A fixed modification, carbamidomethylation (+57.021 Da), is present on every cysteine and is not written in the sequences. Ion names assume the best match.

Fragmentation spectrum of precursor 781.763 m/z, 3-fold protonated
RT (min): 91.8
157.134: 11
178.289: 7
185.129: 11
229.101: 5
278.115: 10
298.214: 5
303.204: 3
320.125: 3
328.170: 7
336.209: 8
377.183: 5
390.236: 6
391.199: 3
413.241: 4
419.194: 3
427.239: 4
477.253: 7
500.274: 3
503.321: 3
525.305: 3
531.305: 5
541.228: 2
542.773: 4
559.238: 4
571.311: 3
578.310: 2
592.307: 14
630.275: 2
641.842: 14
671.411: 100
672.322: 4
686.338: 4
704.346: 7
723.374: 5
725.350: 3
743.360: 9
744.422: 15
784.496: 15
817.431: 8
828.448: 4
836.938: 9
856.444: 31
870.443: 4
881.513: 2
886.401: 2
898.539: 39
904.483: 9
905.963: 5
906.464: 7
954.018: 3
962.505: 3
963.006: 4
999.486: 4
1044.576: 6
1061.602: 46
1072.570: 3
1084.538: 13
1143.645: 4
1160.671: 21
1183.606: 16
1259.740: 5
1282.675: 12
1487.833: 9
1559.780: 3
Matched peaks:
m/z 303.20: y3 +GVK
m/z 390.24: y4 +S
m/z 503.32: y5 +L
m/z 671.41: y7 +PA
m/z 336.21: y7++
m/z 784.50: y8 +I
m/z 898.54: y9 +N
m/z 1061.60: y10 +Y
m/z 531.31: y10++
m/z 1160.67: y11 +V
m/z 1259.74: y12 +V
m/z 1487.83: y14 +PM
m/z 744.42: y14++
m/z 185.13: b2 +AI
m/z 298.21: b3 +I
m/z 413.24: b4 +D
m/z 500.27: b5 +S
m/z 571.31: b6 +A
m/z 686.34: b7 +D
m/z 743.36: b8 +G
m/z 856.44: b9 +L
m/z 1084.54: b11 +PM
m/z 1183.61: b12 +V
m/z 1282.68: b13 +V
m/z 1559.78: b15 +YN
m/z 881.51: y9-NH3
m/z 1044.58: y10-NH3
m/z 1143.65: y11-NH3
m/z 725.35: b8-H2O
m/z 157.13: a2
m/z 828.45: a9
m/z 229.10: int(PM)
m/z 278.12: int(YN)
m/z 328.17: int(PMV)
m/z 377.18: int(VYN)
m/z 391.20: int(YNI)
m/z 427.24: int(PMVV)
m/z 525.31: int(PALSGV)
m/z 704.35: int(PMVVYN)
Shortlist:
- AIIDSADGLPMVVYNIPALSGVK (high, 99%)
Modifications: none; Theoretical neutral mass: 2342.2556 Da; Matched intensity: 78%; Cleavages seen: 17 of 22; Source protein: N-acetylneuraminate lyase (nanA, P0A6L5); Organism: Escherichia coli

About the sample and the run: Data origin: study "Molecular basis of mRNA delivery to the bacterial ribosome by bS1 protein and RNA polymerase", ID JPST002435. The analysed material came from Escherichia coli. Experimental condition: fraction: peptide SEC fraction 7. For digestion, trypsin was used. Fragmentation by HCD; spectra measured on Orbitrap Fusion Lumos.